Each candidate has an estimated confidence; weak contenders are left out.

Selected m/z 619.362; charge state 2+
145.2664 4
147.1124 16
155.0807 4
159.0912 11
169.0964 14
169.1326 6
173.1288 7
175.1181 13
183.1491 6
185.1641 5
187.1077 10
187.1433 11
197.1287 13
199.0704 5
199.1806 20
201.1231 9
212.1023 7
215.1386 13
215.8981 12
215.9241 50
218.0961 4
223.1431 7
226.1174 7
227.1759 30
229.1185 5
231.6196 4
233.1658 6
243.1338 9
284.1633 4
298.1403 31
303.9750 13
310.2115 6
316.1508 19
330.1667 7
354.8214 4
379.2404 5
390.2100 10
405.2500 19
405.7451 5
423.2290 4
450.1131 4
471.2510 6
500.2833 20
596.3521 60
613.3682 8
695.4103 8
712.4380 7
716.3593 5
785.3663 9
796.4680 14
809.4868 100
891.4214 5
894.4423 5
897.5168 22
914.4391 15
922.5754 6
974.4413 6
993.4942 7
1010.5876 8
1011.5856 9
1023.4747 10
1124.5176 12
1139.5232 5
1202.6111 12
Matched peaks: 175.1181 is y1 +R, 500.2833 is y4 +PEV, 613.3682 is y5 +I, 712.4380 is y6 +V, 809.4868 is y7 +P, 405.2500 is y7^2+, 922.5754 is y8 +L, 187.1077 is b2 +VS, 316.1508 is b3 +E, 695.4103 is y6-NH3, 169.0964 is b2-H2O, 298.1403 is b3-H2O, 310.2115 is internal LPV, 330.1667 is internal SEL
Possible sequences:
- VSELPVIPEVR	high, 99%
PTMs: none
Calculated monoisotopic mass: 1236.7078 Da
Protein: Receptor (Chemosensory) transporter protein 4 (RTP4, Q2HJD9)

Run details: organism=Bos taurus. The sample: material: testes parenchyma. Enzymatic digestion was performed using trypsin. Tandem mass spectra were obtained on Q Exactive by means of HCD fragmentation.